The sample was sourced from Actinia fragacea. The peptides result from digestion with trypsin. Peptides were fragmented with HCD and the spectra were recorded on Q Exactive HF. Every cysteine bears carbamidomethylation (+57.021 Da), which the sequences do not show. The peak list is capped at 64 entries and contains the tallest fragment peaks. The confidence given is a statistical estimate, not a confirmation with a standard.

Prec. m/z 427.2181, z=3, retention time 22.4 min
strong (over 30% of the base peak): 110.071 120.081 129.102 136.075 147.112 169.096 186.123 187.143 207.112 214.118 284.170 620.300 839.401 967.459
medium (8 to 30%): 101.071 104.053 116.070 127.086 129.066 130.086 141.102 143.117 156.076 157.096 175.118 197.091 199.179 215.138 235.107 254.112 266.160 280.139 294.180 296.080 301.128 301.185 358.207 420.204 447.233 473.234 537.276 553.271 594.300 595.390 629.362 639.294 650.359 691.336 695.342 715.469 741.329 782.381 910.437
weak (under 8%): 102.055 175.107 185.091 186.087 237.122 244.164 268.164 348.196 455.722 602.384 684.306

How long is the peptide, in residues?
The peptide is 12 residues long.

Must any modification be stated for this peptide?
The answer is no.

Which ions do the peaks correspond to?
147.112 [y1] | 284.170 [y2] | 447.233 [y3] | 594.300 [y4] | 695.342 [y5] | 782.381 [y6] | 839.401 [y7] | 420.204 [y7^2] | 910.437 [y8] | 455.722 [y8^2] | 967.459 [y9] | 214.118 [b2] | 129.102 [y1-H2O] | 130.086 [y1-NH3] | 266.160 [y2-H2O] | 197.091 [b2-NH3] | 186.123 [a2] | 101.071 [internal-GA-CO] | 129.066 [internal-GA] | 157.096 [internal-VG] | 186.087 [internal-GAG] | 301.128 [internal-YH] | 110.071 [H immonium] | 120.081 [F immonium] | 136.075 [Y immonium]

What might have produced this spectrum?
VNVGAGSTFYHK
Conf.: 99%

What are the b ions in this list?
b2.